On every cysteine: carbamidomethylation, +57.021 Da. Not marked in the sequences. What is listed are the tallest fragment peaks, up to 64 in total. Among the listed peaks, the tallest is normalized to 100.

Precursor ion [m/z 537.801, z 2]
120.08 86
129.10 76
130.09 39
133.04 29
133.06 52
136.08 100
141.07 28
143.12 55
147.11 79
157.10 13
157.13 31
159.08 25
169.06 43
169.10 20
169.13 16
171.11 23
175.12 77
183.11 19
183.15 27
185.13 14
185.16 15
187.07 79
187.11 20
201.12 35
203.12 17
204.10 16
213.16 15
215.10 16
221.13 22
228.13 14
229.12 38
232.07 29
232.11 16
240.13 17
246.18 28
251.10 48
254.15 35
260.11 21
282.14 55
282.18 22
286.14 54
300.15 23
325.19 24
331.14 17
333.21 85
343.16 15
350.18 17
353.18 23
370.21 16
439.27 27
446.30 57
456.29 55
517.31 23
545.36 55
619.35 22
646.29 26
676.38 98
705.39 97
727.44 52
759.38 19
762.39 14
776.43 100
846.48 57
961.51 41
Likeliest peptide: LN(deam)GLGYPALR
Chance of being right: 99%
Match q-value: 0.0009 | Observed mass: 1073.587 Da | Order not shown by the fragments: P7-L9
Labelled peaks: 136.08 immonium Y | 175.12 y1 | 201.12 a2 | 228.13 int. GLG | 229.12 b2 | 282.18 int. PAL | 286.14 b3 | 343.16 int. N(deam)GLG | 439.27 y4-NH3 | 456.29 y4 | 619.35 y5 | 676.38 y6 | 846.48 y8 | 961.51 y9

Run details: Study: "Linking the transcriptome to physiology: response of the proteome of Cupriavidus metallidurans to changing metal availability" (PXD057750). This sample is of Cupriavidus metallidurans CH34 origin. Sample conditions: medium: Tris-buffered mineral salt medium with sodium gluconate. Enzymatic digestion was performed using trypsin. Instrument = Orbitrap Exploris 480; fragmentation = HCD.